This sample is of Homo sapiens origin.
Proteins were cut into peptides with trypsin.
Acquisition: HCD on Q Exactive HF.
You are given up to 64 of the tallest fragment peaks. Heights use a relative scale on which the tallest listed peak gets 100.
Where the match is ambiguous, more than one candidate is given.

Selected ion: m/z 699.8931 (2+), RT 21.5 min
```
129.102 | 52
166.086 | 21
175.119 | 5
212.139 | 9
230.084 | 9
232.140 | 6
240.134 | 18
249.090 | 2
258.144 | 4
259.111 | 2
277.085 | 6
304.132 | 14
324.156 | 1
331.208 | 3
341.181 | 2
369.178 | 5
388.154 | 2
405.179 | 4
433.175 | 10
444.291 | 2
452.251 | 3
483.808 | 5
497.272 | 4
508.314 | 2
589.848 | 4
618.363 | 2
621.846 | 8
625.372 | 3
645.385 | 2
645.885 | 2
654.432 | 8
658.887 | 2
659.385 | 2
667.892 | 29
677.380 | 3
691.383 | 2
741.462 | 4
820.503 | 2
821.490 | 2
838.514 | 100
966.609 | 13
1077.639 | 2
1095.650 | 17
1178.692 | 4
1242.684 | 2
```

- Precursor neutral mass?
  The calculation (m/z − 1.00728) × 2 returns 1397.772 Da.

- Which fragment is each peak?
    175.119 y1 +R
  232.140 y2 +G
  331.208 y3 +V
  444.291 y4 +L
  654.432 y6 +PL
  741.462 y7 +S
  838.514 y8 +P
  966.609 y9 +K
  483.808 y9 2+
  1095.650 y10 +E
  1242.684 y11 +M[Oxidation]
  621.846 y11 2+
  304.132 b2 +[Carbamidomethyl]-VM[Oxidation]
  433.175 b3 +E
  820.503 y8-H2O
  821.490 y8-NH3
  1077.639 y10-H2O
  1178.692 y11-CH4SO
  589.848 y11-CH4SO 2+
  240.134 b2-CH4SO
  369.178 b3-CH4SO
  497.272 b4-CH4SO
  129.102 a1
  405.179 a3
  667.892 precursor-CH4SO 2+
  691.383 precursor-NH3 2+
  249.090 internal-M[Oxidation]E-CO
  258.144 internal-EK
  277.085 internal-M[Oxidation]E
  508.314 internal-PSPLL

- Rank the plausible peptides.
  - [Carbamidomethyl]-VM[Oxidation]EKPSPLLVGR [probable]

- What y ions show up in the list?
  y1, y2, y3, y4, y6, y7, y8, y9, y10 and y11.